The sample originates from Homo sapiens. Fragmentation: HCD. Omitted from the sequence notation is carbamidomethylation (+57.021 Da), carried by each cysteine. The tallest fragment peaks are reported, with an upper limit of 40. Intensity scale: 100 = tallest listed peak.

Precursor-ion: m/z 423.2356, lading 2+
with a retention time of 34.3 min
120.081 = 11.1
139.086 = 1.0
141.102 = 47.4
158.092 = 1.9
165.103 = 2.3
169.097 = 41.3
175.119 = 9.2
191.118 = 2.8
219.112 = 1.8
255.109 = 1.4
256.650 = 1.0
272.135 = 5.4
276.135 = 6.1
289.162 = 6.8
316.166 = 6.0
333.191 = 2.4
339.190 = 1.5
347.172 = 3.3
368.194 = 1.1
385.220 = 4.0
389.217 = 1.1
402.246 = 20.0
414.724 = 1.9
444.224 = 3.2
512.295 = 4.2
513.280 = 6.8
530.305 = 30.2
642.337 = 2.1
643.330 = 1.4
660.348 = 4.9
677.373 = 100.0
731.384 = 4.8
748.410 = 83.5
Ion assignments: 175.119: y1+ +R; 289.162: y2+ +N; 402.246: y3+ +L; 530.305: y4+ +Q; 677.373: y5+ +F; 339.190: y5++; 748.410: y6+ +A; 169.097: b2+ +PA; 316.166: b3+ +F; 444.224: b4+ +Q; 158.092: y1-NH3+; 272.135: y2-NH3+; 385.220: y3-NH3+; 512.295: y4-H2O+; 513.280: y4-NH3+; 660.348: y5-NH3+; 731.384: y6-NH3+; 141.102: a2+; 414.724: precursor-NH3++; 191.118: AF-CO internal; 219.112: AF internal; 276.135: FQ internal; 347.172: AFQ internal; 389.217: FQL internal; 120.081: immonium F
Proposed peptides:
1. PAFQLNR: 99%
Monoisotopic mass: 844.4555 Da; Backbone bonds with an ion: 6 of 6; From protein: PILR alpha-associated neural protein (PIANP, Q8IYJ0); Residues: 270-276; Observed mass: 844.457 Da